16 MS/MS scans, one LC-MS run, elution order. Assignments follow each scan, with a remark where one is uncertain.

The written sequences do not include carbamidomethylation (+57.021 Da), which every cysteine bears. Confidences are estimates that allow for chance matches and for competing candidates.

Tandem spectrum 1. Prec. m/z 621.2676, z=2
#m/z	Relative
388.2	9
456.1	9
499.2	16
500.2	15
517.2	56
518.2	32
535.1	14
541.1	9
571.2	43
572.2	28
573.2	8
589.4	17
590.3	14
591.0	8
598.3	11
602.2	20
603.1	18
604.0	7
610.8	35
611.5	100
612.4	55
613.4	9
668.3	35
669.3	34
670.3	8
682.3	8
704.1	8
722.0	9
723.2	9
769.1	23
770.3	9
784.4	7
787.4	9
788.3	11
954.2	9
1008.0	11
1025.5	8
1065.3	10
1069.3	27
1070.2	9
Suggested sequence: TADGQSFDADSK - high, 99%
Elemental formula: C50H76N14O23
Mass error: -0.1 ppm
Bond coverage: 6 of 11
Neutral mass: 1240.521 Da
Assignments: {"456.1": "b5-NH3", "535.1": "y5", "571.2": "y11++", "682.3": "y6", "769.1": "y7", "770.3": "y7 isotope", "954.2": "y9", "1069.3": "y10", "1070.2": "y10 isotope"}

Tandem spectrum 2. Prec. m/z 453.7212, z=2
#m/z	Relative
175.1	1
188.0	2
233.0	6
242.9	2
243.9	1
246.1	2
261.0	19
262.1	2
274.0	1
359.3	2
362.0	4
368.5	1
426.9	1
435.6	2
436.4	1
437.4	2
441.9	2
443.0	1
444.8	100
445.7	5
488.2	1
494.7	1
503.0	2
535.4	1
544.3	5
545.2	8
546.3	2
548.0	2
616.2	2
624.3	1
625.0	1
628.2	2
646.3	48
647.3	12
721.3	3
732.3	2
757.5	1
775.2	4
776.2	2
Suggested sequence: METGEIAR - high, 99%
Elemental formula: C36H63N11O14S
Mass error: +0.2 ppm
Bond coverage: 3 of 7
Neutral mass: 905.428 Da
Assignments: {"233.0": "a2", "261.0": "b2", "362.0": "b3", "444.8": "parent-H2O++", "545.2": "y5", "546.3": "y5 isotope", "646.3": "y6", "647.3": "y6 isotope", "775.2": "y7", "776.2": "y7 isotope"}

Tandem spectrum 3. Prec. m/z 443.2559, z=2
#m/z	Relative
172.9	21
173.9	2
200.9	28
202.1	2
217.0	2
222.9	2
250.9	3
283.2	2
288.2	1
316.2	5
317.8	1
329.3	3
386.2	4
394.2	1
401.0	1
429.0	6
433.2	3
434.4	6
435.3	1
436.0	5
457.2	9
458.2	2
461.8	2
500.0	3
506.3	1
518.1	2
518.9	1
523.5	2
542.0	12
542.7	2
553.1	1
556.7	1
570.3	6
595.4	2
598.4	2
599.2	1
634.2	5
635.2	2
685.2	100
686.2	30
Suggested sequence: TVDIAPAAK - high, 98%
Elemental formula: C39H68N10O13
Mass error: +0.6 ppm
Bond coverage: 4 of 8
Neutral mass: 884.497 Da
Assignments: {"172.9": "a2", "200.9": "b2", "316.2": "b3", "386.2": "y4", "429.0": "b4", "457.2": "y5", "458.2": "y5 isotope", "500.0": "b5", "570.3": "y6", "685.2": "y7", "686.2": "y7 isotope"}

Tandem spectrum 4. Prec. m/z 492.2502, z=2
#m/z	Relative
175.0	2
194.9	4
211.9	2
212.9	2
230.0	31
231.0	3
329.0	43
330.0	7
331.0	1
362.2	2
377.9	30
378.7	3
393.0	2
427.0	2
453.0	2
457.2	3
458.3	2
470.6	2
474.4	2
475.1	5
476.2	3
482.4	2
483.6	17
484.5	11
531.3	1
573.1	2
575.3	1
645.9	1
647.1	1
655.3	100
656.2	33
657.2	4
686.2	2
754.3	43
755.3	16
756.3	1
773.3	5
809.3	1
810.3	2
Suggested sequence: TQVPGYYR - high, 98%
Elemental formula: C45H66N12O13
Mass error: -1.4 ppm
Bond coverage: 3 of 7
Neutral mass: 982.486 Da
Assignments: {"175.0": "y1", "230.0": "b2", "329.0": "b3", "377.9": "y6++", "655.3": "y5", "656.2": "y5 isotope", "754.3": "y6", "755.3": "y6 isotope", "809.3": "b7"}

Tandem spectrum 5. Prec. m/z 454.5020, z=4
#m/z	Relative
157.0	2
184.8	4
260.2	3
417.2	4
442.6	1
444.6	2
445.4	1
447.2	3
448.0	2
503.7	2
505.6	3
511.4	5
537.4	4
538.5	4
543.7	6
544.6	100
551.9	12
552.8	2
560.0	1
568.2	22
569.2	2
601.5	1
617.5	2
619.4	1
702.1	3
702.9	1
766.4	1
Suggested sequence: LAVEEANKEGLTIDGKK - high, 99%
Elemental formula: C78H135N21O28
Mass error: +0.2 ppm
Bond coverage: 5 of 16
Neutral mass: 1813.979 Da
Assignments: {"184.8": "b2", "447.2": "y4", "544.6": "y10++", "568.2": "y16+++", "702.1": "y13++"}

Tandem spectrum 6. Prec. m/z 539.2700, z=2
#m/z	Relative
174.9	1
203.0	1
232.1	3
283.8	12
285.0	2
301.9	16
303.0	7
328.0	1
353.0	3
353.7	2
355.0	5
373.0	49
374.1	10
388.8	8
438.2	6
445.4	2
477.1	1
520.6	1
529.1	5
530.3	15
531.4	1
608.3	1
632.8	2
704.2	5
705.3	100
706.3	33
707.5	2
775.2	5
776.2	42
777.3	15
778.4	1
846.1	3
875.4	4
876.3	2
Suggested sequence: DSVAPYAAAGR - high, 99%
Elemental formula: C46H72N14O16
Mass error: +0.3 ppm
Bond coverage: 6 of 10
Neutral mass: 1076.525 Da
Assignments: {"203.0": "b2", "232.1": "y2", "301.9": "b3", "303.0": "y3", "353.0": "y7++", "355.0": "b4-H2O", "373.0": "b4", "374.1": "y4", "388.8": "y8++", "438.2": "y9++", "530.3": "parent-H2O++", "704.2": "b7", "705.3": "y7", "706.3": "y7 isotope", "775.2": "b8", "776.2": "y8", "777.3": "y8 isotope", "875.4": "y9", "876.3": "y9 isotope"}

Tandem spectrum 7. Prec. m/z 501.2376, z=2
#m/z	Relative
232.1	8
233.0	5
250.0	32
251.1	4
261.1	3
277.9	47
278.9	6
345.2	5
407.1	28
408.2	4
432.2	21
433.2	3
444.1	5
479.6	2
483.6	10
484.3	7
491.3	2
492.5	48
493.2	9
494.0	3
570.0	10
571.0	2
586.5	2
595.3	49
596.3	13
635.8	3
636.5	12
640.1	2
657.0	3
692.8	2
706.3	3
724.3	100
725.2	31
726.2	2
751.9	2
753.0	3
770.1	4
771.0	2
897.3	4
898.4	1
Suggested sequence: NYEYSLGR - high, 99%
Elemental formula: C44H64N12O15
Mass error: -0.8 ppm
Bond coverage: 6 of 7
Neutral mass: 1000.461 Da
Assignments: {"232.1": "y2", "250.0": "a2", "261.1": "b2-NH3", "277.9": "b2", "345.2": "y3", "407.1": "b3", "408.2": "b3 isotope", "432.2": "y4", "433.2": "y4 isotope", "444.1": "y7++", "492.5": "parent-H2O++", "493.2": "parent-NH3++", "570.0": "b4", "571.0": "b4 isotope", "595.3": "y5", "596.3": "y5 isotope", "640.1": "b5-NH3", "706.3": "y6-H2O", "724.3": "y6", "725.2": "y6 isotope"}

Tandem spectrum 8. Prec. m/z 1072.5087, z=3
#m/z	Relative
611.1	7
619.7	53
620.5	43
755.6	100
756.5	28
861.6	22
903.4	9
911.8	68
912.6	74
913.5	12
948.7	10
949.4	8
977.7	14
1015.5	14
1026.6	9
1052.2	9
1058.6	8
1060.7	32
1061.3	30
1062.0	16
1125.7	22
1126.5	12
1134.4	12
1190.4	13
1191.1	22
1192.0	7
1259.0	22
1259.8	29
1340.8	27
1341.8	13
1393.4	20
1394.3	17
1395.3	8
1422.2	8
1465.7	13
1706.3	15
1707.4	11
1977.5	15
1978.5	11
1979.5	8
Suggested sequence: ATLSYYHLQSNDTPDTGIPYNNGTFNRR - fairly high, 90%
Elemental formula: C140H207N41O47
Mass error: -0.8 ppm
Bond coverage: 11 of 27
Neutral mass: 3214.504 Da
Assignments: {"619.7": "y10++", "755.6": "y13++", "861.6": "y15++", "911.8": "y16++", "949.4": "b8", "1026.6": "y18++", "1060.7": "y19-H2O++", "1134.4": "y20++", "1190.4": "y21++", "1259.0": "y22++", "1340.8": "y23++", "1393.4": "b12", "1394.3": "b12 isotope", "1422.2": "y24++", "1465.7": "y25++", "1706.3": "b15", "1707.4": "b15 isotope", "1977.5": "b18", "1978.5": "b18 isotope"}

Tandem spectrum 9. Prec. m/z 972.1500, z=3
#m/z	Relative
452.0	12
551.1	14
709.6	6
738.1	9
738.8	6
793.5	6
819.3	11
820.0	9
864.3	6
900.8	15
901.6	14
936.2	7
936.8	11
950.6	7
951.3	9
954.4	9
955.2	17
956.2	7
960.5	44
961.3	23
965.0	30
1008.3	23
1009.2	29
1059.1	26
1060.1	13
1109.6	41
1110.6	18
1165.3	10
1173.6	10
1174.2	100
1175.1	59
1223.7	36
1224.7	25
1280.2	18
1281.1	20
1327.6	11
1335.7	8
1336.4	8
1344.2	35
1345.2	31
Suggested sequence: QVQLVETTSGAYYGNGYQDVQNRVPK - high, 99%
Elemental formula: C127H196N36O43
Mass error: +0.8 ppm
Bond coverage: 14 of 25
Neutral mass: 2913.428 Da
Assignments: {"709.6": "y12++", "738.1": "y13++", "819.3": "y14++", "900.8": "y15++", "936.8": "y16++", "965.0": "y17++", "1008.3": "y18++", "1059.1": "y19++", "1109.6": "y20++", "1174.2": "y21++", "1223.7": "y22++", "1280.2": "y23++", "1336.4": "b24++", "1344.2": "y24++"}

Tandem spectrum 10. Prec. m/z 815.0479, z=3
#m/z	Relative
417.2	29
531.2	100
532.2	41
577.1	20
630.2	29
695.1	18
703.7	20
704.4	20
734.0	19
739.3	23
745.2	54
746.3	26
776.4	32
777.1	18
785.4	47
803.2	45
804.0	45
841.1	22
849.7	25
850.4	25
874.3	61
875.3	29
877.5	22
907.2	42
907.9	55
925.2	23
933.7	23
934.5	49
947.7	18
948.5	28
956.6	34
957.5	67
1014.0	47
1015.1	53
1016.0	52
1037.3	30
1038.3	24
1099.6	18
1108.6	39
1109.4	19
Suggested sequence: AGVWYNTSNGKDLYEDVNGNAR - fairly high, 90%
Elemental formula: C105H155N31O37
Mass error: +0.8 ppm
Bond coverage: 8 of 21
Neutral mass: 2442.122 Da
Assignments: {"417.2": "y4", "531.2": "y5", "532.2": "y5 isotope", "577.1": "b5", "630.2": "y6", "703.7": "b13++", "739.3": "y19+++", "745.2": "y7", "746.3": "y7 isotope", "776.4": "b14-H2O++", "785.4": "b14++", "849.7": "b15++", "874.3": "y8", "875.3": "y8 isotope", "907.2": "b16++", "933.7": "y17++", "1014.0": "b18++", "1037.3": "y9", "1038.3": "y9 isotope", "1099.6": "b20++ or y19-H2O++", "1108.6": "y19++"}

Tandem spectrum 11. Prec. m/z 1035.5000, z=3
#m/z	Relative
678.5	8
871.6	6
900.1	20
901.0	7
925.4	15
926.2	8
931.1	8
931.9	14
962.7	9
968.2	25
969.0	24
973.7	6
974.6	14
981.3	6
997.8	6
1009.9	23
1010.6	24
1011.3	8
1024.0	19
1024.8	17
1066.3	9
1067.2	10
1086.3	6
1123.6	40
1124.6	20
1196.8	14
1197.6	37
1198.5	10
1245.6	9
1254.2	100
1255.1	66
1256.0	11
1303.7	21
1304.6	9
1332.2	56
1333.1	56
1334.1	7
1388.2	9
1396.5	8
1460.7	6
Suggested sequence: LAEQGVNFNLGYGSEVAHNFSGGTEHLTR - fairly high, 90%
Elemental formula: C135H202N40O45
Mass error: +1.1 ppm
Bond coverage: 13 of 28
Neutral mass: 3103.478 Da
Assignments: {"678.5": "y12++", "871.6": "y16++", "900.1": "y17++", "931.1": "y26+++", "973.7": "b9", "981.3": "y18++", "997.8": "y28+++", "1009.9": "y19++", "1066.3": "y20++ or b20-NH3++", "1123.6": "y21++", "1254.2": "y23++", "1303.7": "y24++", "1332.2": "y25++", "1396.5": "y26++", "1460.7": "y27++"}

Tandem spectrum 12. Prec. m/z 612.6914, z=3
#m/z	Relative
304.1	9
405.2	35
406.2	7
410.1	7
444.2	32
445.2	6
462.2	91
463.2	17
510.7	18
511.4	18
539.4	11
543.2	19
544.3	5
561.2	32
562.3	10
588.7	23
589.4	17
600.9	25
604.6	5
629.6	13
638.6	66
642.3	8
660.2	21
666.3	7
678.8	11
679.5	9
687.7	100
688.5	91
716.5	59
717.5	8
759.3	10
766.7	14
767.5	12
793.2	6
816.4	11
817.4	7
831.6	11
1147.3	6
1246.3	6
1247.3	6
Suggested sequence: KPLATPLAEVGVVVGTER - high, 99%
Elemental formula: C82H142N22O25
Mass error: +0.4 ppm
Bond coverage: 10 of 17
Neutral mass: 1835.052 Da
Assignments: {"304.1": "y2", "405.2": "y3", "406.2": "y3 isotope", "410.1": "b4", "444.2": "y4-H2O", "462.2": "y4", "463.2": "y4 isotope", "510.7": "b10++", "511.4": "b5", "539.4": "b11++", "543.2": "y5-H2O", "561.2": "y5", "562.3": "y5 isotope", "588.7": "b12++", "629.6": "b13-H2O++", "638.6": "b13++", "642.3": "y6-H2O", "660.2": "y6", "678.8": "b14-H2O++", "687.7": "b14++", "716.5": "b15++", "759.3": "y7", "766.7": "b16++", "816.4": "y8", "817.4": "y8 isotope", "831.6": "b17++"}

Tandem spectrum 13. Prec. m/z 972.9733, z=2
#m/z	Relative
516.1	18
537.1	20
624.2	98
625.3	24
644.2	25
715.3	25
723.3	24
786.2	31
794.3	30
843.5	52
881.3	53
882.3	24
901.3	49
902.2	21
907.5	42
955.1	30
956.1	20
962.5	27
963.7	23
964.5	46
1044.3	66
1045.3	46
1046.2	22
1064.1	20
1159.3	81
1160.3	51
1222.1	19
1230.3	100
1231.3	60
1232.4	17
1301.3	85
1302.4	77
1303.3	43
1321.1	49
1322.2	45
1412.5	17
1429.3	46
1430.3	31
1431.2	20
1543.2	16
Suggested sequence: MPSSLQAADYSAVSNYIK - high, 99%
Elemental formula: C85H133N21O29S
Mass error: +1.1 ppm
Bond coverage: 11 of 17
Neutral mass: 1943.932 Da
Assignments: {"516.1": "b5", "537.1": "y4", "624.2": "y5", "625.3": "y5 isotope", "644.2": "b6", "715.3": "b7 or y13++", "723.3": "y6", "786.2": "b8", "794.3": "y7", "881.3": "y8", "882.3": "y8 isotope", "901.3": "b9", "902.2": "b9 isotope", "907.5": "y17++", "963.7": "parent-H2O++", "1044.3": "y9", "1045.3": "y9 isotope", "1064.1": "b10", "1159.3": "y10", "1160.3": "y10 isotope", "1222.1": "b12", "1230.3": "y11", "1231.3": "y11 isotope", "1301.3": "y12", "1302.4": "y12 isotope", "1412.5": "y13-NH3", "1429.3": "y13", "1430.3": "y13 isotope"}

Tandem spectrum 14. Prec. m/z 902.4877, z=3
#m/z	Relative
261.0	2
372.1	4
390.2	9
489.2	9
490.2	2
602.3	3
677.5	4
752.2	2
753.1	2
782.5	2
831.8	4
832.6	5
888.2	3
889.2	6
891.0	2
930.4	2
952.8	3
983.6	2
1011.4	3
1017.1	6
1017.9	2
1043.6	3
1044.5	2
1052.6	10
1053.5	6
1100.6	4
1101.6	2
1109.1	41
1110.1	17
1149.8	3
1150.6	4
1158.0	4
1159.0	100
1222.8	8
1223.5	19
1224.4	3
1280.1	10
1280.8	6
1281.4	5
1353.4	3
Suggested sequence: GQGEVLANGAKQEAPLVLEQALVENK - fairly high, 90%
Elemental formula: C117H197N33O40
Mass error: +0.6 ppm
Bond coverage: 7 of 25
Neutral mass: 2704.441 Da
Assignments: {"261.0": "y2", "390.2": "y3", "489.2": "y4", "490.2": "y4 isotope", "602.3": "y5", "930.4": "y8", "1043.6": "y9", "1044.5": "y9 isotope", "1052.6": "b21++ or y20-H2O++", "1109.1": "b22++", "1149.8": "b23-H2O++", "1159.0": "b23++", "1223.5": "b24++ or y23-H2O++", "1280.1": "b25++"}

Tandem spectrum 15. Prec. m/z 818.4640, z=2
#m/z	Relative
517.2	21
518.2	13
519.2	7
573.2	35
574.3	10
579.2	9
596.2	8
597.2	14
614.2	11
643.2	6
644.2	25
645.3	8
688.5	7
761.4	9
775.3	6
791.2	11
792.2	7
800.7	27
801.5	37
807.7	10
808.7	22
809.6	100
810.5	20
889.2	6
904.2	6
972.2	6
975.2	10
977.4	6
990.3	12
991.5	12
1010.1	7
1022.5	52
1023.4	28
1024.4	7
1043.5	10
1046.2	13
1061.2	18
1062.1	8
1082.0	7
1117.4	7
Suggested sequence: QQAQGTPPAALTAILR - low, 60%
Neutral mass: 1634.913 Da
Assignments: {"573.2": "y5", "574.3": "y5 isotope", "596.2": "b6-H2O", "597.2": "b6-NH3", "614.2": "b6", "791.2": "b8-NH3", "792.2": "b8-NH3 isotope", "809.6": "parent-H2O++", "1022.5": "y10", "1023.4": "y10 isotope"}

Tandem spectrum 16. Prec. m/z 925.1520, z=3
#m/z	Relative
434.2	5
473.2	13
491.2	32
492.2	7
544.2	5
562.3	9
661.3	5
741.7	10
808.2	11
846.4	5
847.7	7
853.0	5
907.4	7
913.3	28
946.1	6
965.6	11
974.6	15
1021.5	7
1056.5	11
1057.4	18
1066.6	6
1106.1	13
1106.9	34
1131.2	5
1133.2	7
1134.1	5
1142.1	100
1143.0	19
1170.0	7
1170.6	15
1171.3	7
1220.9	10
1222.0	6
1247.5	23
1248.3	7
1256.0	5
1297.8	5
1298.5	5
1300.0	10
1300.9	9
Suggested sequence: AGSPLVVAIGENESFLASDALAVAGTASR - low, 60%
Neutral mass: 2772.434 Da
Assignments: {"434.2": "y4", "473.2": "y5-H2O", "491.2": "y5", "492.2": "y5 isotope", "544.2": "y6-H2O", "562.3": "y6", "661.3": "y7", "808.2": "b9", "946.1": "y19-H2O++", "974.6": "y20-H2O++", "1021.5": "b21++", "1057.4": "b22++", "1066.6": "y22-H2O++", "1106.9": "b23++", "1133.2": "b24-H2O++", "1142.1": "b24++", "1170.6": "b25++", "1220.9": "b26++", "1247.5": "b27-H2O++", "1300.0": "b28++"}

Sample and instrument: Peptides were produced with trypsin as the protease. Acquisition instrument: LTQ Orbitrap. Fragment masses are of low resolution, good to about 0.5 m/z.